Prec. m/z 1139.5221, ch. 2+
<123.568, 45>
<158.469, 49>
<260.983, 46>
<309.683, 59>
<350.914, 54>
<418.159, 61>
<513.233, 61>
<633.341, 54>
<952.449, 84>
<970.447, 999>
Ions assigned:
y(9): 970.447
b(4): 418.159
y(9)-H2O: 952.449
b(5)-H2O: 513.233
Leading candidate: DTNSLSSEDIFVPINDDDGPK
Posterior probability: 0.60
Alternative assignments: none

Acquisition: The study covers Spodoptera frugiperda and Trichoplusia ni. The sample: strain: High Five; material: cells; extract: tryptic peptides, high pH reversed-phase prefractionated; method: MaxQuant Andromeda peak list, HCD FTMS. Digestion: trypsin. Where isotope peaks gave a fragment's charge, it was converted to its singly charged m/z.